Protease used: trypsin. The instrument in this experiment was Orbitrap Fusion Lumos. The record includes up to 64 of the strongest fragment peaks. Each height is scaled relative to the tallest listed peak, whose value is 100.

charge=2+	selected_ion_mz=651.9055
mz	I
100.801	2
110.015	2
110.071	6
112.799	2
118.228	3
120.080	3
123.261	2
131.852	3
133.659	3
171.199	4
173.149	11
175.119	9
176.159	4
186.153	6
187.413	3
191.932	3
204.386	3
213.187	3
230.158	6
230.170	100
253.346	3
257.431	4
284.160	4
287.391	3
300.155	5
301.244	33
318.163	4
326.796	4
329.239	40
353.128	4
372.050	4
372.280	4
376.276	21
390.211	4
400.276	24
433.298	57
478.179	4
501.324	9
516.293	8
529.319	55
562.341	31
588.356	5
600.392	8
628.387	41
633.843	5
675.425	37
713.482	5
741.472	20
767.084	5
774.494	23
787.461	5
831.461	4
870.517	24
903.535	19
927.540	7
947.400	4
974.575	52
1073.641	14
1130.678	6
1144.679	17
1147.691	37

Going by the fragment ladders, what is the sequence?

The precursor ion at m/z 651.9055 carries charge 2+, so its neutral mass is 1301.796 Da.

y ions in order from the C-terminus, measured from water plus a proton (19.018):
y1 376.276: +357.258 = K(+229.16)
y2 433.298: +57.022 = G
y3 562.341: +129.043 = E
y4 675.425: +113.084 = L/I
y5 774.494: +99.069 = V
y6 903.535: +129.041 = E
y7 974.575: +71.040 = A
From the end of the y ladder to the whole peptide (MH+): 328.23 = V with the terminal +229.16

b series from the N-terminal end, starting value H+ (1.007):
b1 329.239: +328.232 = V with the terminal +229.16
b2 400.276: +71.037 = A
b3 529.319: +129.043 = E
b4 628.387: +99.068 = V
b5 741.472: +113.085 = L/I
b6 870.517: +129.045 = E
b7 927.540: +57.023 = G
Delta mass, final b ion to full peptide (MH+ minus water): 357.25 = K(+229.16)

The matched peptide reads (+229.16)-VAEVLEGK(+229.16) and has a calculated mass of 1301.796 Da. The ladders do not distinguish L from I.

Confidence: 99%
Ions assigned:
ion	m/z
y1	376.276
y2	433.298
y3	562.341
y4	675.425
y5	774.494
y6	903.535
y7	974.575
b1	329.239
b2	400.276
b3	529.319
b4	628.387
b5	741.472
b6	870.517
b7	927.540
a1	301.244
a2	372.280
a3	501.324
a4	600.392
a5	713.482
internal AEV	300.155
intact tag	230.170